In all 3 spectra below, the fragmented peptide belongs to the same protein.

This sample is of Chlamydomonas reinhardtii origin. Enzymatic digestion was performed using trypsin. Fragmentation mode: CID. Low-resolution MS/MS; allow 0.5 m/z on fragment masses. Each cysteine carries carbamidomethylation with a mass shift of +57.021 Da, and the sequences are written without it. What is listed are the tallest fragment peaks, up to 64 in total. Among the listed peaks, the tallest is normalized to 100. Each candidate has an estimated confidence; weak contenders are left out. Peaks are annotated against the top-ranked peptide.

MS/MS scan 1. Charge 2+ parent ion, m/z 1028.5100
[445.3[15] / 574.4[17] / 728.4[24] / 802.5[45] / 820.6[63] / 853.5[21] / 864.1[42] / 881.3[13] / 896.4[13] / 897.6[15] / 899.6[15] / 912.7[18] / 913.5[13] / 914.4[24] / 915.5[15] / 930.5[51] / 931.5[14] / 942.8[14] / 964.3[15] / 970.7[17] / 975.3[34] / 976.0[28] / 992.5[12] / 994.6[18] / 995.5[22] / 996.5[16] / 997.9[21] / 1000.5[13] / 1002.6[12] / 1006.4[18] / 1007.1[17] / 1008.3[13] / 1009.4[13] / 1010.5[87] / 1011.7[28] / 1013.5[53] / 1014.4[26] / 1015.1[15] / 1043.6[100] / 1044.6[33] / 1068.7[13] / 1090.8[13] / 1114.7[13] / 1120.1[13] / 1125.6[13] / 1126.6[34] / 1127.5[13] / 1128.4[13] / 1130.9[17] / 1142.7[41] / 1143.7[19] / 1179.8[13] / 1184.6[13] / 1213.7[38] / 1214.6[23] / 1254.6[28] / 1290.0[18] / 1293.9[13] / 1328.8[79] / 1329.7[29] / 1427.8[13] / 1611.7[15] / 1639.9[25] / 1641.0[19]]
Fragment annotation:
445.3	y4
574.4	y5
802.5	y7
930.5	y8
1043.6	y9
1142.7	y10
1213.7	y11
1328.8	y12
1427.8	y13
1639.9	y15
820.6	y15++
864.1	y16++
728.4	b7
914.4	b9
1013.5	b10
1126.6	b11
1254.6	b12
1611.7	b15
1125.6	y10-NH3
896.4	b9-H2O
995.5	b10-H2O
915.5	b9 isotope
931.5	y8 isotope
996.5	b10-H2O isotope
1014.4	b10 isotope
1044.6	y9 isotope
1127.5	b11 isotope
1143.7	y10 isotope
1214.6	y11 isotope
1329.7	y12 isotope
1641.0	y15 isotope
Candidate: DVDSPDVDAVLQDLEAQVK [secure]

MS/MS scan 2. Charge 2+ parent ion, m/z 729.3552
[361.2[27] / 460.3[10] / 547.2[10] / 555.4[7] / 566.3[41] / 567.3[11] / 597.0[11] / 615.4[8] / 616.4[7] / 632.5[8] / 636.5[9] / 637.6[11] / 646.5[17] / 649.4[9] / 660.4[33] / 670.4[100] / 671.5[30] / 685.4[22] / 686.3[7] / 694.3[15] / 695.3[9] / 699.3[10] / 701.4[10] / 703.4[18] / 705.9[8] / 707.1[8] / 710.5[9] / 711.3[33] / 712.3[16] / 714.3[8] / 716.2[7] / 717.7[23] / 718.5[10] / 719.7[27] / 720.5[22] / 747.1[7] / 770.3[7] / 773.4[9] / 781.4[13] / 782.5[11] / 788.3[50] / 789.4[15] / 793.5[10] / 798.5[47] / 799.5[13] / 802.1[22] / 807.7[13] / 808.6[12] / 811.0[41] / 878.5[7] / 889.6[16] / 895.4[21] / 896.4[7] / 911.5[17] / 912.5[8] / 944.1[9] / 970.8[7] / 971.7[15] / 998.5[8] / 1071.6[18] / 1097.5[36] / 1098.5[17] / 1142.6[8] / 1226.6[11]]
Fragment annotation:
361.2	y3
460.3	y4
670.4	y6
798.5	y7
911.5	y8
1071.6	y9
1142.6	y10
636.5	y11++
547.2	b5
660.4	b6
788.3	b7
998.5	b9
1097.5	b10
1226.6	b11
555.4	y5-H2O
781.4	y7-NH3
770.3	b7-H2O
671.5	y6 isotope
789.4	b7 isotope
799.5	y7 isotope
912.5	y8 isotope
1098.5	b10 isotope
Candidate: DAEACLQPLVEGR [secure]

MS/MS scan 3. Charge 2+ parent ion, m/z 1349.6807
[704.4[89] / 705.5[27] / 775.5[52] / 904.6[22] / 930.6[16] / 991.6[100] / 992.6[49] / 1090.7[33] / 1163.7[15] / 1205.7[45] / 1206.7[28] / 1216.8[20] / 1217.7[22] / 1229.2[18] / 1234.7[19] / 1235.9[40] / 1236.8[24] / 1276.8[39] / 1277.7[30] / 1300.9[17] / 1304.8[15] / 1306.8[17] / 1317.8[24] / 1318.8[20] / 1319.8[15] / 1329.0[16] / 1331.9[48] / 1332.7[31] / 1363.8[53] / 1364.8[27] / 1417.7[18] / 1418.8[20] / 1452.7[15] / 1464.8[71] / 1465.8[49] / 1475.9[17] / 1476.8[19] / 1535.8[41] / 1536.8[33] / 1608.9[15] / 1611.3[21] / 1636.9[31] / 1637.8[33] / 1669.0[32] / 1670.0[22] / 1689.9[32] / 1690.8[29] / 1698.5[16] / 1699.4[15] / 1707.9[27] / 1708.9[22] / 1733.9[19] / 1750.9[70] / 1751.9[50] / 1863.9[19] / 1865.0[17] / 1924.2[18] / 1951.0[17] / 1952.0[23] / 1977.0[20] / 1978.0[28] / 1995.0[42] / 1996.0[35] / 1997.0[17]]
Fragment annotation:
704.4	y6
775.5	y7
904.6	y8
991.6	y9
1090.7	y10
1205.7	y11
1276.8	y12
1363.8	y13
1464.8	y14
1535.8	y15
1636.9	y16
1750.9	y17
1863.9	y18
1951.0	y19
1229.2	y23++
1163.7	b11
1234.7	b12
1608.9	b16
1707.9	b17
1995.0	b20
1733.9	y17-NH3
930.6	b9-H2O
1216.8	b12-H2O
1217.7	b12-NH3
1317.8	b13-H2O
1475.9	b15-H2O
1476.8	b15-NH3
1689.9	b17-H2O
1977.0	b20-H2O
1978.0	b20-NH3
705.5	y6 isotope
992.6	y9 isotope
1277.7	y12 isotope
1318.8	b13-H2O isotope
1364.8	y13 isotope
1465.8	y14 isotope
1536.8	y15 isotope
1637.8	y16 isotope
1708.9	b17 isotope
1751.9	y17 isotope
1865.0	y18 isotope
1952.0	y19 isotope
1996.0	b20 isotope
Candidate: GALYELTSLNTATSADVSEAPVFSVR [secure]

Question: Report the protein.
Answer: USP domain-containing protein (CHLRE_12g508250v5, A0A2K3D2Q9).